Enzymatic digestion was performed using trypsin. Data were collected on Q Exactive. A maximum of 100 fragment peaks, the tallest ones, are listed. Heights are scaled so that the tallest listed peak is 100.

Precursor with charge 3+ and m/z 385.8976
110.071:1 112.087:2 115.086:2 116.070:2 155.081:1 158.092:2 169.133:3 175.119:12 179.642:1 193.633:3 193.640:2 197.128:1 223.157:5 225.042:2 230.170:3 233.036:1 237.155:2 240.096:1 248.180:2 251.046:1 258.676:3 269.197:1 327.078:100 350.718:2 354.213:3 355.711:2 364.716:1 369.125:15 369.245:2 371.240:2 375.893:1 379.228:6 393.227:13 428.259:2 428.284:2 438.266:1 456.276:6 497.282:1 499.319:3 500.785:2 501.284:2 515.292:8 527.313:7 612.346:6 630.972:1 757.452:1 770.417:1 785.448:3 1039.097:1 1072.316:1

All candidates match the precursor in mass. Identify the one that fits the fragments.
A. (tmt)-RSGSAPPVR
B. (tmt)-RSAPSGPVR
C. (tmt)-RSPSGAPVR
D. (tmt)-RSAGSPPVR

B fits best. b and y ions with a match: 7 for A, 11 for B, 7 for C and 8 for D.

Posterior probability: 99%
Peaks accounted for:
imm(R-NH3) 112.087
y1-NH3+ 158.092
y1+ 175.119
b1++ 193.640
intact tag 230.170
b2++ 237.155
y3-NH3+ 354.213
b5-H2O++ 355.711
b5++ 364.716
y3+ 371.240
b6++ 393.227
y4+ 428.259
b2-NH3+ 456.276
y5-H2O+ 497.282
y5+ 515.292
b3-NH3+ 527.313
y6+ 612.346
a6+ 757.452
y8+ 770.417
b6+ 785.448